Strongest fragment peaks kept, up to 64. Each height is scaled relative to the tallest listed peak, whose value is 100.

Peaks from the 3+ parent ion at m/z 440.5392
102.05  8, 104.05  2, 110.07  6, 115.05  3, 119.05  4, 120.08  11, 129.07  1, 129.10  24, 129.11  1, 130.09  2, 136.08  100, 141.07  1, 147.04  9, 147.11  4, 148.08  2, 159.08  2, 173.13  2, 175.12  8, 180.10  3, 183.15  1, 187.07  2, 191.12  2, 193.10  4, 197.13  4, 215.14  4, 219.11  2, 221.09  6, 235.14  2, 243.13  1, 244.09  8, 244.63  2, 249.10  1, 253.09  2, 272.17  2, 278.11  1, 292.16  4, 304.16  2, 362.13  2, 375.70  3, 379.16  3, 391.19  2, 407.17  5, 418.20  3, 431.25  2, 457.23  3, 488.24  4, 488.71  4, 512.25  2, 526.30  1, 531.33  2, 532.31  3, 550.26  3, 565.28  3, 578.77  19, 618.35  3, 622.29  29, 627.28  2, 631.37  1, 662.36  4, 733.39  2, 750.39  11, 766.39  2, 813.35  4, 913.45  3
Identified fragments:
y1+ +R 175.12
y2+ +E 304.16
y3+ +N 418.20
y4+ +F 565.28
y5+ +G 622.29
y6+ +K 750.39
y6++ 375.70
y7+ +Y 913.45
y7++ 457.23
y9++ +GE 550.26
y10++ +G 578.77
b2+ +YG 221.09
b3+ +G 278.11
a2+ 193.10
int GG 115.05
int GE-CO 159.08
int GE 187.07
int NE 244.09
int YK 292.16
Imm-E 102.05
Imm-F 120.08
Imm-R 129.11
Imm-Y 136.08
Sequence: YGGEYKGFNER 99%
Mods: none | Calculated mass: 1318.5942 Da | Mass error: +1.2 ppm | Matched intensity: 65% | Measured neutral mass: 1318.596 Da

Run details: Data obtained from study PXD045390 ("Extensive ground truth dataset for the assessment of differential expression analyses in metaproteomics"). Protein cleavage by trypsin. Instrument: Orbitrap Exploris 480; fragmentation: HCD.